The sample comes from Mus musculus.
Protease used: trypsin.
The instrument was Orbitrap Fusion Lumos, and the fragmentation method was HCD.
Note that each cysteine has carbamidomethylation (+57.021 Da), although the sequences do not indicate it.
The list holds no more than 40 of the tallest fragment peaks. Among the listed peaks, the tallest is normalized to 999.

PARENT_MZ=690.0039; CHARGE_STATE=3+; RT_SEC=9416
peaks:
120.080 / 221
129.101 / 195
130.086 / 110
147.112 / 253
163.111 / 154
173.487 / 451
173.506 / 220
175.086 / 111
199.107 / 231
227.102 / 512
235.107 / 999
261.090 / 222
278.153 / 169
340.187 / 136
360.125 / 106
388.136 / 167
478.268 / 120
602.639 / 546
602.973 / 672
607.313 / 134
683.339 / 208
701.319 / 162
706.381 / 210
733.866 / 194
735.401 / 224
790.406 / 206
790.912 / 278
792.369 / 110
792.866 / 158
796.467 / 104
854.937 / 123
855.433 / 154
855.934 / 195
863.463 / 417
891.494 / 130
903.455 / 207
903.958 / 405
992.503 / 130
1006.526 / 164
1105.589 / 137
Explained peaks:
147.11: y1
278.15: y2
478.27: y4
607.31: y5
706.38: y6
891.49: y8
1006.53: y9
1105.59: y10
683.34: y12^2
733.87: y13^2
790.41: y14^2
854.94: y15^2
903.46: y16^2
602.64: y16^3
129.10: y1-18
130.09: y1-17
235.11: a2
340.19: internal-PEL
701.32: internal-PELTME
120.08: imm F
602.97: y16^3+i
790.91: y14^2+i
855.43: y15^2+i
855.93: y15^2+2i
903.96: y16^2+i
Peptide call: DFPELTMEVDGKVESIMK
Estimated confidence: 99%
Other candidates: none close
Modified residues: none
Chemical formula: C90H146N20O31S2
Precursor error: -0.3 ppm
Bond coverage: 13 of 17
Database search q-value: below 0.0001
Protein: V-type proton ATPase catalytic subunit A (Atp6v1a, P50516)
Order taken from the database: D1-F2, M7-E8, G11-K12, S15-I16